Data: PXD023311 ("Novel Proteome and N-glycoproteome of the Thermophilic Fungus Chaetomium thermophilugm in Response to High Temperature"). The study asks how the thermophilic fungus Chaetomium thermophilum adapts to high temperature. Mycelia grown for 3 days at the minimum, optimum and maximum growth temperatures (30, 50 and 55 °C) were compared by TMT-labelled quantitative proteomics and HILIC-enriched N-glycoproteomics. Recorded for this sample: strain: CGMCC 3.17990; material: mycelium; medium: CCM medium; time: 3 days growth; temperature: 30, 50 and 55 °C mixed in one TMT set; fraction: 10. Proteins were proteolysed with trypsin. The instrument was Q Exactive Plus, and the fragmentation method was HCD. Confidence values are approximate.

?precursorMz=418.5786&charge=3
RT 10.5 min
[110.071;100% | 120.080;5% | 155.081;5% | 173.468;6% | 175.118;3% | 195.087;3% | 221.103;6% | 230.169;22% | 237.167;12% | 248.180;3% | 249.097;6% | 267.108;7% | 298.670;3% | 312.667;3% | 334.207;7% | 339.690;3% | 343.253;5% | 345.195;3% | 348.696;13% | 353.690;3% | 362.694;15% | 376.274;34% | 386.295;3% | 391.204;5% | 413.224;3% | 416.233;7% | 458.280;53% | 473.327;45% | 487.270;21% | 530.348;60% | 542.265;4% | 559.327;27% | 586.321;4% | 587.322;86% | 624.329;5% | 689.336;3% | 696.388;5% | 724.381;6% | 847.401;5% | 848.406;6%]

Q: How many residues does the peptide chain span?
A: The peptide has 7 residues.

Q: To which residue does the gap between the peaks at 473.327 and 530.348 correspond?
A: A gap of 57.021 fits glycine (G), residue mass 57.021.

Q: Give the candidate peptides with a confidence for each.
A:
1. [+229.1629]-LDEHGPK[+229.1629] | 99%

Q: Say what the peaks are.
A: {"Imm-H": 110.071, "GP internal": 155.081, "HG internal": 195.087, "intact tag": 230.169, "y2^2": 237.167, "EH-H2O internal": 249.097, "EH internal": 267.108, "y4^2": 334.207, "b1": 343.253, "b4-H2O^2": 353.690, "b4^2": 362.694, "y1": 376.274, "b5^2": 391.204, "b2": 458.280, "y2": 473.327, "y3": 530.348, "a3": 559.327, "b3": 587.322, "a4": 696.388, "b4": 724.381}
Likely co-fragmented peptide: [+229.1629]-DAAHVPGTFEHTR (4+, m/z 417.47): y1 175.118, y3 413.224, b2 416.233, b3 487.270, y4 542.265, b4 624.329, y5 689.336, y7 847.401